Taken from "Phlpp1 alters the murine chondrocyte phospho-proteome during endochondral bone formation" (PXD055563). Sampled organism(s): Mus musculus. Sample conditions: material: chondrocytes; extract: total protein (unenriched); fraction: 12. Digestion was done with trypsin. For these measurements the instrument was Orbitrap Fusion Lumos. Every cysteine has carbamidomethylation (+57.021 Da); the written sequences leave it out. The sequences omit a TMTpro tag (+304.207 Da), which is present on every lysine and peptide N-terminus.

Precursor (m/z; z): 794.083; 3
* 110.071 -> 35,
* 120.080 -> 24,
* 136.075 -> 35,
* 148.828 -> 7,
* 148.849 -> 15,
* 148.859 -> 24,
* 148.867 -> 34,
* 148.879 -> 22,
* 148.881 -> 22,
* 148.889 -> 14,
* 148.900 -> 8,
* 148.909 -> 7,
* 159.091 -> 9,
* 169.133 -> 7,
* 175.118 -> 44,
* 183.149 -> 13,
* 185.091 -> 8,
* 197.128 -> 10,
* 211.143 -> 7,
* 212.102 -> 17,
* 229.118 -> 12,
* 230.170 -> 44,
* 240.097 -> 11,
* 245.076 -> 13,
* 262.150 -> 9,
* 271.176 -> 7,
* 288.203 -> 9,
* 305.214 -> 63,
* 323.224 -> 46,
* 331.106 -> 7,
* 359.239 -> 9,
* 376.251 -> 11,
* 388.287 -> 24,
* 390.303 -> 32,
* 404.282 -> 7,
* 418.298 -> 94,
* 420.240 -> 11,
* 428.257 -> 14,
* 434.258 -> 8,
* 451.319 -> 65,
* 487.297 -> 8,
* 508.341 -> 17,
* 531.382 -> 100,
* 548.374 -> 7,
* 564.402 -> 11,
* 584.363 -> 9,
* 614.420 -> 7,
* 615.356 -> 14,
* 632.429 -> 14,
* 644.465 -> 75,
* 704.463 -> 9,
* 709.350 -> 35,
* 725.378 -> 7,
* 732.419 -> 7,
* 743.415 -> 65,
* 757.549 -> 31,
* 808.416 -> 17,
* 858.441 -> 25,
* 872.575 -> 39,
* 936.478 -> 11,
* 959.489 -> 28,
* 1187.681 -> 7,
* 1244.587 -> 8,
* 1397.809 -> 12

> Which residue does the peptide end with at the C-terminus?
Arginine (R)

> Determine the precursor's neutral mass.
2379.227 Da, where the mass equals 3 times (m/z − 1.00728).

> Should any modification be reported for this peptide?
Yes. Modification entry: oxidation on M10.

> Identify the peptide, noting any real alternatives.
#1 IIILDEADSM[Oxidation]TDGAQQALR 0.99

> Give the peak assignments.
175.118 is y1, 288.203 is y2, 359.239 is y3, 487.297 is y4, 615.356 is y5, 743.415 is y7, 858.441 is y8, 959.489 is y9, 418.298 is b1, 531.382 is b2, 644.465 is b3, 757.549 is b4, 872.575 is b5, 1187.681 is b8, 271.176 is y2-NH3, 1244.587 is y12-CH4SO, 390.303 is a1, 229.118 is internal LD, 245.076 is internal DE, 305.214 is tag ion

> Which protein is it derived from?
Replication factor C subunit 2 (Rfc2, Q9WUK4), residues 132 to 150.

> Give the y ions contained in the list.
y1, y2, y3, y4, y5, y7, y8 and y9.

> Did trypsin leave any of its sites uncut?
Count: 0.

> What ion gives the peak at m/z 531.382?
Peak at m/z 531.382, assigned b2: the first 2 residues (II), charge 1+.